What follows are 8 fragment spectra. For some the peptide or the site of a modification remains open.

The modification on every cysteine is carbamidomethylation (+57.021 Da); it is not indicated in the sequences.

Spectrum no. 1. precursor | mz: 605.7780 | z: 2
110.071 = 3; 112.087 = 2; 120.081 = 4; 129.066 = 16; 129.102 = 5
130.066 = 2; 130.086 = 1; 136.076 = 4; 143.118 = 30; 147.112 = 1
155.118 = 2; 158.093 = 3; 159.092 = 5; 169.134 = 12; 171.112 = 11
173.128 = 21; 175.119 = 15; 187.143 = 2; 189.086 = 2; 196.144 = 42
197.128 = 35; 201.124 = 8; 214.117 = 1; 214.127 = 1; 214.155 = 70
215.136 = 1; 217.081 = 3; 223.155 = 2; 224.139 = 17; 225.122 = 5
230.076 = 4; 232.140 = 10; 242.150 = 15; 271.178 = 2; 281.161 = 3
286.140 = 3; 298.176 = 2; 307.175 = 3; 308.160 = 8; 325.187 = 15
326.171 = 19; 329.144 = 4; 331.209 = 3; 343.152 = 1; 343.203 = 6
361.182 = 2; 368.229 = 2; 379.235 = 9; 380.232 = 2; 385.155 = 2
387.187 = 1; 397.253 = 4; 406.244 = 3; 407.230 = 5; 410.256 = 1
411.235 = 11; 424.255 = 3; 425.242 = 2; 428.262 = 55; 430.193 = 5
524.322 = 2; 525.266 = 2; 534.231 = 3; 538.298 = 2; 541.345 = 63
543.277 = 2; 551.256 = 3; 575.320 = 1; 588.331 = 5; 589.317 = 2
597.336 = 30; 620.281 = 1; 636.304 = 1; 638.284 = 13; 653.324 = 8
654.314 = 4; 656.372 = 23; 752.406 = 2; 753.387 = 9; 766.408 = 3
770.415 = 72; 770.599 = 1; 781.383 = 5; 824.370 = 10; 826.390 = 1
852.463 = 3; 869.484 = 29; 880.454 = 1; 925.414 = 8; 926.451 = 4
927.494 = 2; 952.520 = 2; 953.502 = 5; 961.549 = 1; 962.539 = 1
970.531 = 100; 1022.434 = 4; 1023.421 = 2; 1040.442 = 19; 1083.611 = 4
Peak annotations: y1 +R (175.119); y3 +GE (361.182); y4 +W[Trp->Kynurenin] (551.256); y5 +S (638.284); y6 +W (824.370); y7 +T (925.414); y8 +D (1040.442); b2 +AV (171.112); b3 +D (286.140); b4 +T (387.187); y1-17 (158.093); y4-17 (534.231); y5-18 (620.281); y8-18 (1022.434); y8-17 (1023.421); a2 (143.118); R-17 immonium (112.087); W immonium (159.092)
First choice: AVDTWSW[Trp->Kynurenin]GER
ID confidence: 40%

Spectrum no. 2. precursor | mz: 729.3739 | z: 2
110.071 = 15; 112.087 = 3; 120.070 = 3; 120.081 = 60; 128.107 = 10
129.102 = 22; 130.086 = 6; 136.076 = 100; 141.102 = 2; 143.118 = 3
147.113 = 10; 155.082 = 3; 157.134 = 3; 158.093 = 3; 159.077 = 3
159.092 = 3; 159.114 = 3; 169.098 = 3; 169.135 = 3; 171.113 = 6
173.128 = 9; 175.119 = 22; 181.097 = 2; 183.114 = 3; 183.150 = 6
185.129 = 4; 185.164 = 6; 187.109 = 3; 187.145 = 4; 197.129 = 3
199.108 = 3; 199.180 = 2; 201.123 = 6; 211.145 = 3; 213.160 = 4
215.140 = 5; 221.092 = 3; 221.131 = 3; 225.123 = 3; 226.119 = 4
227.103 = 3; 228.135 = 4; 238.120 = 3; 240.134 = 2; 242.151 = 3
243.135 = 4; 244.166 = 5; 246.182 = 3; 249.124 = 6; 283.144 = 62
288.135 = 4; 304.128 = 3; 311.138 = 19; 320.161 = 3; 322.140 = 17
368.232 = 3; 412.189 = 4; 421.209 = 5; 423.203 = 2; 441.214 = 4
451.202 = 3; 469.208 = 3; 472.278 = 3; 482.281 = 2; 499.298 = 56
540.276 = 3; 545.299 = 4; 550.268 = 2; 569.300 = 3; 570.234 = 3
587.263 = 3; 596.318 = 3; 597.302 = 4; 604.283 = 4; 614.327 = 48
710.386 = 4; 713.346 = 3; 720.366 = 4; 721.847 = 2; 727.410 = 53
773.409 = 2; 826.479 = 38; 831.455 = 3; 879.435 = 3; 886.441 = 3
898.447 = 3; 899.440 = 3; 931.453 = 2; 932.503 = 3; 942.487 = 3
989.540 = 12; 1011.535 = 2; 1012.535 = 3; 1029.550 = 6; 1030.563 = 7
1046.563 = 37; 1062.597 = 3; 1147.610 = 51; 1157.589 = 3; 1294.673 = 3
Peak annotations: y1 +R (175.119); y5 (499.298); y6 +N[Deamidated] (614.327); y7 +I (727.410); y8 +V (826.479); y9 +Y (989.540); y10 +G (1046.563); y11 +T (1147.610); y12 +F (1294.673); b2 +YF (311.138); b3 +T (412.189); b4 +G (469.208); y1-17 (158.093); y3-17 (368.232); y6-17 (597.302); y7-17 (710.386); b4-18 (451.202); a2 (283.144); a4 (441.214); p-18^2 (720.366); int(GP) (155.082); int(TG) (159.077); int(PI-28) (183.150); int(VI-28) (185.164); int(PI) (211.145); int(VI) (213.160); int(GY) (221.092); int(FT) (249.124); int(TGY-18) (304.128); int(GYV) (320.161); int(TGY) (322.140); int(TGYV) (421.209); R-17 immonium (112.087); F immonium (120.081); Y immonium (136.076)
First choice: YFTGYVIN[Deamidated]GGPIR
ID confidence: 99%
Modifications: deamidation on N8 | Chemical formula: C69H100N16O19 | Explained intensity: 71% | From protein: Beta-1,3-galactosyltransferase 1 (B3GALT1, Q9Y5Z6)

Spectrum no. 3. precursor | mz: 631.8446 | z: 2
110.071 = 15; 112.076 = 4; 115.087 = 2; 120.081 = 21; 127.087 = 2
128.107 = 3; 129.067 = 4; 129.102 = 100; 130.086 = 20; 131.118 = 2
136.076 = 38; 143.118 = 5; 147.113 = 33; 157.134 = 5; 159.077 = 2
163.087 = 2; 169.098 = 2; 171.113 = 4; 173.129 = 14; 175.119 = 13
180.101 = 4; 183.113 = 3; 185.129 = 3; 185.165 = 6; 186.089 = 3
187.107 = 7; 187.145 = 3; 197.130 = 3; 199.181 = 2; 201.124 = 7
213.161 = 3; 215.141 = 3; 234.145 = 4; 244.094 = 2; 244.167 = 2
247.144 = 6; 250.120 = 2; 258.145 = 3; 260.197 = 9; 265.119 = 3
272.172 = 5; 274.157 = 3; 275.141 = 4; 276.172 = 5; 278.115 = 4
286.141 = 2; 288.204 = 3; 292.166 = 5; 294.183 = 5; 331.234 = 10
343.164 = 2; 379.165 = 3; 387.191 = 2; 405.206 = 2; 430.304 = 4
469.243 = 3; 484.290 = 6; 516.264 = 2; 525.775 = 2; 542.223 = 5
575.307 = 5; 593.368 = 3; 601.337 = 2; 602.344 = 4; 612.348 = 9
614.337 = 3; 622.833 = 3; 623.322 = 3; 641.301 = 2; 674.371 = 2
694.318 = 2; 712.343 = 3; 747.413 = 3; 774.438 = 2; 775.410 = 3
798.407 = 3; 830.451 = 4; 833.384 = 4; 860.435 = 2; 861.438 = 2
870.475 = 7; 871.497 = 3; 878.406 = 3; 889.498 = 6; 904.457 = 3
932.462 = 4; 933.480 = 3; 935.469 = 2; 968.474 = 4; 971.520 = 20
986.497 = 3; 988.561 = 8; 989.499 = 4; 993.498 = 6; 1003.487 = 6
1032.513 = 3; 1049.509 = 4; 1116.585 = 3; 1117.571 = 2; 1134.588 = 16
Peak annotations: y1 +K (147.113); y2 +L (260.197); y3 +A (331.234); y4 +V (430.304); y5 +Y (593.368); y7 +SW[Trp->Kynurenin] (870.475); y8 +T (971.520); y9 +Y (1134.588); b2 +KY (292.166); b6 (833.384); b7 +V (932.462); b8 +A (1003.487); b9 +L (1116.585); y1-18 (129.102); y1-17 (130.086); y9-17 (1117.571); b2-18 (274.157); b2-17 (275.141); a7 (904.457); p-18^2 (622.833); p-17^2 (623.322); int(YTSW[Trp->Kynurenin]) (542.223); Y immonium (136.076)
First choice: KYTSW[Trp->Kynurenin]YVALK
ID confidence: 90%
Modifications: oxidation to kynurenine on W5 | Chemical formula: C61H91N13O16 | Explained intensity: 49% | From protein: Fibroblast growth factor 2 (FGF2, P09038)

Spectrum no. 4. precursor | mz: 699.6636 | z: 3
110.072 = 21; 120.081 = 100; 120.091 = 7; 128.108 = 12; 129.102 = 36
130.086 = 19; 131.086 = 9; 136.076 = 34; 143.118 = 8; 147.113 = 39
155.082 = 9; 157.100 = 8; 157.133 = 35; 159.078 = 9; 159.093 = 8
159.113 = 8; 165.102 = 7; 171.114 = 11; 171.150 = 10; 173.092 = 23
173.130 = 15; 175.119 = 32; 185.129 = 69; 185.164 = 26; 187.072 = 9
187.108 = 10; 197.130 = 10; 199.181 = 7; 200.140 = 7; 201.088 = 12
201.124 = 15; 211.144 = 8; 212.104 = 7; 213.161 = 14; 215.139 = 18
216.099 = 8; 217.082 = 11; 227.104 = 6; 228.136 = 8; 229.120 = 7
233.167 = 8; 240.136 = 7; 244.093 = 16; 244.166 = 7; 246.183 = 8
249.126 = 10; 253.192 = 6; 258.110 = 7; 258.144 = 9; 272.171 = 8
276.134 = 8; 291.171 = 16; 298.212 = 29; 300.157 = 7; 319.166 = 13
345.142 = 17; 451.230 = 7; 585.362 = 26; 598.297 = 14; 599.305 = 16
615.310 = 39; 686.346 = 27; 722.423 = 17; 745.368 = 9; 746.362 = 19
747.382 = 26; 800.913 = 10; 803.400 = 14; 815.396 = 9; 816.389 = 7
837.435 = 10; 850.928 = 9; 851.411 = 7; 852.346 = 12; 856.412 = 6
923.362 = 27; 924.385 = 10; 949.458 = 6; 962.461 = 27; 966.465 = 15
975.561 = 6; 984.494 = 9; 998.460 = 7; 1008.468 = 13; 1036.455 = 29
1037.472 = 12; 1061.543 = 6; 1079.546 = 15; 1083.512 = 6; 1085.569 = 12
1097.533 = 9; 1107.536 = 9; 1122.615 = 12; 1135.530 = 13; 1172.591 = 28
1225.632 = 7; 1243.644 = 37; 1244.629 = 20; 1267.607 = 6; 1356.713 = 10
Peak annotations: y1 +K (147.113); y5 (615.310); y6 +A (686.346); y7 +E (815.396); y8 +F (962.461); y9 +V (1061.543); b2 +AE (201.088); b8 (852.346); b9 +A (923.362); b10 +L (1036.455); b11 +V (1135.530); y1-18 (129.102); y1-17 (130.086); y2-18 (258.144); a2 (173.092); a10 (1008.468); a11 (1107.536); int(LAL) (298.212); F immonium (120.081)
First choice: AEDNADTLALVFEAPNQEK and a sodium ion in place of a proton (+21.982 Da), position not fixed by the fragments
ID confidence: 90%
From protein: Proliferating cell nuclear antigen (PCNA, P12004)

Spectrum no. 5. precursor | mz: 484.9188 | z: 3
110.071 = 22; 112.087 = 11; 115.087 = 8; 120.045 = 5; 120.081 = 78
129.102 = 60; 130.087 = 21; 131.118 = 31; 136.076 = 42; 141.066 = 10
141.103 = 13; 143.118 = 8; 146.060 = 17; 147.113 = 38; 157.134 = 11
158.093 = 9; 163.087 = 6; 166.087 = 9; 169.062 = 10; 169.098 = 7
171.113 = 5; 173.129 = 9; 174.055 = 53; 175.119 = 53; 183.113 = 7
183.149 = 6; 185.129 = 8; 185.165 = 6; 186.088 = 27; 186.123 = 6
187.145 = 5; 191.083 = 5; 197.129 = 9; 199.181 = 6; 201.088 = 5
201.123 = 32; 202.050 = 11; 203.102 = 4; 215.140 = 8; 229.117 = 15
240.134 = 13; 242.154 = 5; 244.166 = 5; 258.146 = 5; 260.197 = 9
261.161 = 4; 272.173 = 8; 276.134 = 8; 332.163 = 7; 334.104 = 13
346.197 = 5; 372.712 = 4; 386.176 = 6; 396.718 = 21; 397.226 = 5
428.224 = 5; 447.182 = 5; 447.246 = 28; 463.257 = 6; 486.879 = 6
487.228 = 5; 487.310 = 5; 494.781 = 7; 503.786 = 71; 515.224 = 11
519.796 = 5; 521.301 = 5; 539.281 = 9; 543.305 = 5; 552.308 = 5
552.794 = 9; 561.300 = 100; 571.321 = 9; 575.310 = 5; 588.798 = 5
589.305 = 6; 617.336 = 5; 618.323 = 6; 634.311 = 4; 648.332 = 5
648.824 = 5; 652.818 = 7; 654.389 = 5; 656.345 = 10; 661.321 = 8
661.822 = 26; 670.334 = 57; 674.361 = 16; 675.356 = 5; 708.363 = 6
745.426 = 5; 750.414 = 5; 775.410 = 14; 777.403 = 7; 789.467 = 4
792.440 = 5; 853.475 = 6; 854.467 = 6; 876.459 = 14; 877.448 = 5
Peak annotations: y1 +R (175.119); y6^2 (346.197); y7 +T (792.440); y7^2 (396.718); y8^2 +T (447.246); y9^2 +L (503.786); y10^2 +D (561.300); y11^2 +W[Dioxidation] (670.334); b2 +LW[Dioxidation] (332.163); b3 +D (447.182); b5 +LT (661.321); y1-17 (158.093); y5-17 (617.336); y6-17 (674.361); y7-17 (775.410); y8-17 (876.459); y9-18^2 (494.781); y10-17^2 (552.794); y11-17^2 (661.822); R-17 immonium (112.087)
First choice: LW[Dioxidation]DLTTGTTTRR
ID confidence: 90%
Modifications: dioxidation on W2 | Chemical formula: C61H101N19O22 | Explained intensity: 34% | From protein: Small ribosomal subunit protein RACK1 (RACK1, P63244)

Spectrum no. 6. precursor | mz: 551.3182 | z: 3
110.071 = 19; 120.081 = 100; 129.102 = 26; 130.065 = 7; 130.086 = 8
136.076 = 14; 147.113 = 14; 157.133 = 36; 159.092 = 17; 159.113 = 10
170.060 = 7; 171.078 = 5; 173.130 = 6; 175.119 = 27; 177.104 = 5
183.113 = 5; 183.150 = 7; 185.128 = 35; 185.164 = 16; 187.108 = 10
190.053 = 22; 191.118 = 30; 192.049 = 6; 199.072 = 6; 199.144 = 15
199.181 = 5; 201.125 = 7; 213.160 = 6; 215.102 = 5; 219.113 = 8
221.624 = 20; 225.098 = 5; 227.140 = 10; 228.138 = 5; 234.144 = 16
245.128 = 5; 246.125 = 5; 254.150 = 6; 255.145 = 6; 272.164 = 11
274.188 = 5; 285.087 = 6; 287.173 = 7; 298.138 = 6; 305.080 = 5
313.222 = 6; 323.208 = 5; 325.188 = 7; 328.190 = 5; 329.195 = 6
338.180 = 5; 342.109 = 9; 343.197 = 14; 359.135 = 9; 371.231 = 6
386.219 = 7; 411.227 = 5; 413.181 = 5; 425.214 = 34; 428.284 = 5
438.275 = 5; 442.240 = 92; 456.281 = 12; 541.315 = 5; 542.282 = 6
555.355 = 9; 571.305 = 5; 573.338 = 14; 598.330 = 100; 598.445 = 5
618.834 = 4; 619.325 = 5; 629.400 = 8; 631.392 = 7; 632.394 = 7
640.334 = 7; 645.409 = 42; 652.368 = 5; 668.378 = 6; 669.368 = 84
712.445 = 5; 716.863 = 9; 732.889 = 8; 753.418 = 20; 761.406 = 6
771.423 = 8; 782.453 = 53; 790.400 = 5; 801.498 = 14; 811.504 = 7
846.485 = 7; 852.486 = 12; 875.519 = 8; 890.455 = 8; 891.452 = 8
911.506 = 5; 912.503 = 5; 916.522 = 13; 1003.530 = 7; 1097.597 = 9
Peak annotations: y1 +R (175.119); y3 +GP (329.195); y4 +P[Oxidation] (442.240); y4^2 (221.624); y5 +V (541.315); y6 +G (598.330); y7 +A (669.368); y8 +L (782.453); y11 +DTV (1097.597); b2 +LA (185.128); b3 +S (272.164); b4 +A (343.197); b5 +I (456.281); b6 +V (555.355); b8 +DT (771.423); y2-17 (255.145); y4-17 (425.214); b3-18 (254.150); b4-18 (325.188); b5-18 (438.275); b7-18 (652.368); b8-18 (753.418); b9-18 (852.486); a2 (157.133); a5 (428.284); int(P[Oxidation]G) (171.078); int(TV-28) (173.130); int(TV-18) (183.113); int(IV-28) (185.164); int(VD-28) (187.108); int(TV) (201.125); int(IV) (213.160); int(VD) (215.102); int(SAIV) (371.231)
First choice: LASAIVDTVLAGVP[Oxidation]GPR
ID confidence: 75%

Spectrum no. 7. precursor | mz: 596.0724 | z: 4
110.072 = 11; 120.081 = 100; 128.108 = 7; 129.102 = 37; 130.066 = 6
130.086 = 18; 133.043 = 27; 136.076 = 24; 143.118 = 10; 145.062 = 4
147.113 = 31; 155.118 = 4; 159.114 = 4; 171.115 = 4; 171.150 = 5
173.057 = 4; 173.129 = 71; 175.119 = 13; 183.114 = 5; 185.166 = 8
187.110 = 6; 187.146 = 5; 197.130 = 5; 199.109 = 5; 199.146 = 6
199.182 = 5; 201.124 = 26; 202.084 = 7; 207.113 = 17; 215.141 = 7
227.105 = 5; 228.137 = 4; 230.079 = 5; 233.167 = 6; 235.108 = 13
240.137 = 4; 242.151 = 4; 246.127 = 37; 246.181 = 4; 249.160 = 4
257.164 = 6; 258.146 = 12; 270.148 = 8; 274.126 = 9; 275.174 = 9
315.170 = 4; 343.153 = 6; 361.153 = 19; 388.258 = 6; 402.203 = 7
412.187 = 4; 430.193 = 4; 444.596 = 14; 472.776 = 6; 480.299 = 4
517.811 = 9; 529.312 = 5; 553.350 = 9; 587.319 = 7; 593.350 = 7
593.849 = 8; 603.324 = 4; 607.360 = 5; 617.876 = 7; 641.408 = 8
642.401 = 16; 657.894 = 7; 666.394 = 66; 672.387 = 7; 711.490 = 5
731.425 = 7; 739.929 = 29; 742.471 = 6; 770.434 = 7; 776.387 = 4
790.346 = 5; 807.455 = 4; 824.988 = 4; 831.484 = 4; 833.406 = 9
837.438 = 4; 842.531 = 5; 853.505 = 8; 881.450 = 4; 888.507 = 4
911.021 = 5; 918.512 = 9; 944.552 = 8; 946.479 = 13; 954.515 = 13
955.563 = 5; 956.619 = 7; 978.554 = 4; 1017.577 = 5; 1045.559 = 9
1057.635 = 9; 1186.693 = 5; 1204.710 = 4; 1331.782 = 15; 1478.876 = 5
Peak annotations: y1 +K (147.113); y2 +Q (275.174); y3 +L (388.258); y6 +PLL (711.490); y9^2 +THR (553.350); y10^2 +E (617.876); y11 +P (1331.782); y11^2 (666.394); y11^3 (444.596); y12 +F (1478.876); y12^2 (739.929); y14^2 +GI (824.988); y15^2 +G (853.505); y16^2 +N[Deamidated] (911.021); y17^2 +S (954.515); b2 +SL (201.124); b3 +C (361.153); b8 (790.346); y1-18 (129.102); y1-17 (130.086); y2-18 (257.164); y2-17 (258.146); y11-17^2 (657.894); y12-17^2 (731.425); b2-18 (183.114); b19-17^2 (1045.559); a2 (173.129); int(GI-28) (143.118); int(N[Deamidated]G-28) (145.062); int(GI) (171.115); int(N[Deamidated]G) (173.057); int(PE-28) (199.109); int(PE) (227.105); int(GGI) (228.137); int(N[Deamidated]GG) (230.079); int(LQ) (242.151); int(LC-28) (246.127); int(LC) (274.126); H immonium (110.072); F immonium (120.081); C(cam) immonium (133.043)
First choice: SLCLSN[Deamidated]GGIFPETHRPLLLQK
ID confidence: 98%
Modifications: deamidation on N6 | Chemical formula: C106H173N29O31S | Explained intensity: 63% | From protein: Mesoderm-specific transcript homolog protein (MEST, Q5EB52)

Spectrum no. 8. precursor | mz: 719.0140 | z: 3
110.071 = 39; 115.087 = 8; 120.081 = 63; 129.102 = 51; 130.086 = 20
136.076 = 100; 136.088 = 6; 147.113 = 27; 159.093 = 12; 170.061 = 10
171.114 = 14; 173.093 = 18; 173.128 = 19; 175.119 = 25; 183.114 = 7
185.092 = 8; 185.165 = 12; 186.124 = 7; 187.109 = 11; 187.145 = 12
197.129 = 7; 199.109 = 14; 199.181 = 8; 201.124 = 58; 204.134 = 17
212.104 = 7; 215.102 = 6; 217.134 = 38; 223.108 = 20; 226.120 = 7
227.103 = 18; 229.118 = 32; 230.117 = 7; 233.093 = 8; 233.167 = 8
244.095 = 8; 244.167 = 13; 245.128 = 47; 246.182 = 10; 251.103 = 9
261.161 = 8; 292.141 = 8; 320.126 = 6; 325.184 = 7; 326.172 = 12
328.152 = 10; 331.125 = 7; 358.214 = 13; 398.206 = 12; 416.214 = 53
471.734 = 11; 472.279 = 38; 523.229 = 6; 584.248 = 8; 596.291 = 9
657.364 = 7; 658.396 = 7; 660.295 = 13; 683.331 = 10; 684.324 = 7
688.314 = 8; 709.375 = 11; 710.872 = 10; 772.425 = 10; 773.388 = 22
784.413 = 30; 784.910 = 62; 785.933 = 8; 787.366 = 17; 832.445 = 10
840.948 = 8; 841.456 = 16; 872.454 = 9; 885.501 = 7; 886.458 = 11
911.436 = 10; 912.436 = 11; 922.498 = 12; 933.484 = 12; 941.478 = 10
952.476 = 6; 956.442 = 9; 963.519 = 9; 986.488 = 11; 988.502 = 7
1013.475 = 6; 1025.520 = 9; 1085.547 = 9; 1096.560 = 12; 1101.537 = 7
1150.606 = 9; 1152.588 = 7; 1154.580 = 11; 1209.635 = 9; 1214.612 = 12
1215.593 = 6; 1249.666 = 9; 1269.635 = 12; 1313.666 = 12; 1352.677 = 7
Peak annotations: y1 +R (175.119); y4 +SM[Oxidation]N (523.229); y5 +H (660.295); y7 +VL (872.454); y8 +N (986.488); y9 +V (1085.547); y10 +E (1214.612); y11 +V (1313.666); y16^2 (952.476); b2 +YS (251.103); y5-64 (596.291); y6-64 (709.375); y10-64 (1150.606); y11-64 (1249.666); b2-18 (233.093); b3-18 (320.126); a2 (223.108); int(SNE) (331.125); H immonium (110.071); F immonium (120.081); Y immonium (136.076)
First choice: YSSNEFIVEVNVLHSM[Oxidation]NR selected as M+1
ID confidence: 95%
Modifications: oxidation on M16 | Chemical formula: C93H144N26O31S | Explained intensity: 26% | From protein: Calsyntenin-3 (CLSTN3, Q9BQT9)

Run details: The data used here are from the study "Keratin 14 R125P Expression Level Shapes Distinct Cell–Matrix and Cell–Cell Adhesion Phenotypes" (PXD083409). Sampled organism(s): Homo sapiens. The sample: material: integrin adhesion complexes from keratinocytes; time: 72 h culture; extract: DTBP-crosslinked integrin adhesion complex isolation, in-gel trypsin digestion. Proteins were proteolysed with trypsin. MS instrument: Q Exactive HF.